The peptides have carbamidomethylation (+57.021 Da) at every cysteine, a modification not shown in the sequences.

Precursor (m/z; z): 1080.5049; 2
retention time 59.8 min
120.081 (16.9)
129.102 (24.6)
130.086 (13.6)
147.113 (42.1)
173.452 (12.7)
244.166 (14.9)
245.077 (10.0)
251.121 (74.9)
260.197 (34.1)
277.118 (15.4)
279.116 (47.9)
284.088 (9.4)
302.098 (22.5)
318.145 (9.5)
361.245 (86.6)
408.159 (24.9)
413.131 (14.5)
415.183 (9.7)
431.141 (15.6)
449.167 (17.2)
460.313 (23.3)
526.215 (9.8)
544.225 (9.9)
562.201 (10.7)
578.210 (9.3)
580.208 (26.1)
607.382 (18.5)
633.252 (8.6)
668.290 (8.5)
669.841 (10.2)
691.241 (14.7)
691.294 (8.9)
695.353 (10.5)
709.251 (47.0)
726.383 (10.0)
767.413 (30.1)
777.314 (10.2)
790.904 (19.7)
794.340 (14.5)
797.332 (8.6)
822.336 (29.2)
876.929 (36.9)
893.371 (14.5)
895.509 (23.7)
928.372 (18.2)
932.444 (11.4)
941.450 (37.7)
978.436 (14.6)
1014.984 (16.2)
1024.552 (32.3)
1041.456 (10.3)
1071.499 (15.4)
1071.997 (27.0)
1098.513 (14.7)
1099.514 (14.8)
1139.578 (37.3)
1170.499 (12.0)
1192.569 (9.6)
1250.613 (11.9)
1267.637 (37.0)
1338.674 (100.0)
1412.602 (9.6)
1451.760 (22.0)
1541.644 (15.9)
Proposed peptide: MFEGDEIAQDEKCFVTIK
Match probability: 99%
Next best: none in contention
Calculated monoisotopic mass: 2158.9915 Da; Precursor error: +1.7 ppm; Intensity explained: 82%; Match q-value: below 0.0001; Source protein: Hydrogenase-4 component G, large subunit (hyfG, A0AA86ANG5); Protein's organism: Sulfurospirillum multivorans; Residues whose order the peaks leave open: G4-D5
Annotation:
ion	m/z
y1	147.113
y2	260.197
y3	361.245
y4	460.313
y5	607.382
y6	767.413
y7	895.509
y8	1024.552
y9	1139.578
y10	1267.637
y11	1338.674
y11^2	669.841
y12	1451.760
y12^2	726.383
y13^2	790.904
y15^2	876.929
y16^2	941.450
y17^2	1014.984
b2	279.116
b3	408.159
b5	580.208
b6	709.251
b7	822.336
b8	893.371
b13^2	777.314
y1-H2O	129.102
y1-NH3	130.086
y10-NH3	1250.613
y16-H2O^2	932.444
b5-H2O	562.201
b6-H2O	691.241
a2	251.121
a7	794.340
parent-H2O^2	1071.499
parent-NH3^2	1071.997
internal DE	245.077
internal FE	277.118
internal EGD-H2O	284.088
internal EGD	302.098
internal GDEI	415.183
internal EGDE	431.141
internal FEGD	449.167
F immonium	120.081
Another precursor seems to contribute: FTSWVENQEIMEDNYEK/2 at m/z 1081.48, with y5 668.290, y6 797.332, y7 928.372, y8 1041.456, y9 1170.499, y11 1412.602, y12 1541.644

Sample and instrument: Species in the dataset: Sulfurospirillum multivorans and Sulfurospirillum cavolei NBRC 109482. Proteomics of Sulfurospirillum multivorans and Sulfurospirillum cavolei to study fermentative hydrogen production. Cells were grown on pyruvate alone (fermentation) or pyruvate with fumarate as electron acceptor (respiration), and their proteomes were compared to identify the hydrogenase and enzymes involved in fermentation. Sample conditions: material: cells; extract: crude extract, short SDS gel cleanup. Peptides were produced with trypsin as the protease. MS2 spectra: HCD, acquired on Orbitrap Fusion.